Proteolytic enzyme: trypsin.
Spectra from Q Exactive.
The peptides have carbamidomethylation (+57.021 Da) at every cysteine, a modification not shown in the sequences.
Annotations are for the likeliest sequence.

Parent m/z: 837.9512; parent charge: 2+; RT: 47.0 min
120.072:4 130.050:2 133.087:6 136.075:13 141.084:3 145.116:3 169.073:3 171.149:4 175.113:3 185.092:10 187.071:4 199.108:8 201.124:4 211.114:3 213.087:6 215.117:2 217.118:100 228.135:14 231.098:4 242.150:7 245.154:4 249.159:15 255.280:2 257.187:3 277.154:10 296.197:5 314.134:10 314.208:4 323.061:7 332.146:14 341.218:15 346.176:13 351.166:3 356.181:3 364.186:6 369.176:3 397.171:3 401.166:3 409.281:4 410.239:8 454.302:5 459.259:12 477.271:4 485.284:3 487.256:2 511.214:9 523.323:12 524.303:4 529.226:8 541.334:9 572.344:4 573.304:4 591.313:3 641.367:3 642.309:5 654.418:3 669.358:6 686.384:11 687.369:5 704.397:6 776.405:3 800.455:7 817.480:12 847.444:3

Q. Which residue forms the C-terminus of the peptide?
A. Residue: threonine (T).

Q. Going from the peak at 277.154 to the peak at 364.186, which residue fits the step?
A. The gap amounts to 87.032; the matching residue is serine (S) at residue mass 87.032.

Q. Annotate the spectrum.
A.
- imm Y, 136.075
- int DP-CO, 185.092
- int GE, 187.071
- y2-H2O+, 199.108
- int IS, 201.124
- int DP, 213.087
- y2+, 217.118
- int LN, 228.135
- int IQ, 242.150
- a2+, 249.159
- b2+, 277.154
- int ISI-H2O, 296.197
- y3-H2O+, 314.134
- int ISI, 314.208
- y3+, 332.146
- int ILN, 341.218
- b3-H2O+, 346.176
- b3+, 364.186
- int GEVD, 401.166
- int ILNI, 454.302
- b4-H2O+, 459.259
- b4+, 477.271
- b5-H2O+, 572.344
- b6-H2O+, 686.384
- b6-NH3+, 687.369
- b6+, 704.397
- b7-NH3+, 800.455
- b7+, 817.480

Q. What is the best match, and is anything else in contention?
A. YISILNIIQGEVDPT
Est. probability: 0.99

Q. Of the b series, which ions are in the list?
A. b2, b3, b4, b6 and b7.

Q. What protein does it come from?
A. Tubulin gamma chain (TUBG1, Q9XFG3, Physcomitrium patens), residues 319 to 333 (other genes whose proteins hold it: 1).

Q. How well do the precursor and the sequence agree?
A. The calculated m/z equals 837.9511; accordingly, the error equals +0.1 ppm.